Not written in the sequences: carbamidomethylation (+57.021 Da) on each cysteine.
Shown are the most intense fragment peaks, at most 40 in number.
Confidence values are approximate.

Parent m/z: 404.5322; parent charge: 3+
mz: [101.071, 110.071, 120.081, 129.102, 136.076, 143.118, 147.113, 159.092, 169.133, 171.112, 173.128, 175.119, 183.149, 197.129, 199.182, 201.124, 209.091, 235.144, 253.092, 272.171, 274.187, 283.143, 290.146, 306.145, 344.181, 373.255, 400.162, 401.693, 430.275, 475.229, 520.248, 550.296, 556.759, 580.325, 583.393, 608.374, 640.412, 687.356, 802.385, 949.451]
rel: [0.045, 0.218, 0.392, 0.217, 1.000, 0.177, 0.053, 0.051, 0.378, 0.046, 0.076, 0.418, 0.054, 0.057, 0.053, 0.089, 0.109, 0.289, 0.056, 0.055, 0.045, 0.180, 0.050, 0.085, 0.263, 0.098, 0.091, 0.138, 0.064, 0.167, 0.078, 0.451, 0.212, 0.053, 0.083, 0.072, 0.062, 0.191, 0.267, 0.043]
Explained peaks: 136.076 Y immonium, 550.296 y(4), 175.119 y(1), 120.081 F immonium, 235.144 a(2), 802.385 y(6), 344.181 y(5)++, 110.071 H immonium, 556.759 y(8)++, 687.356 y(5), 475.229 y(7)++, 401.693 y(6)++, 400.162 internal FDH, 253.092 internal DH, 290.146 y(2), 949.451 y(7)
Candidates, best first:
  VYFDHFLDR 99%
Formula: C58H78N14O15
Mass error: -1.9 ppm
Matched intensity: 65%
Cleavages seen: 7 of 8
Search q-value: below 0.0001
Observed mass: 1210.575 Da

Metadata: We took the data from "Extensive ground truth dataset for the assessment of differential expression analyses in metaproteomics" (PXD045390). The peptides come from proteins digested with trypsin. Fragmentation by HCD; spectra measured on Orbitrap Exploris 480.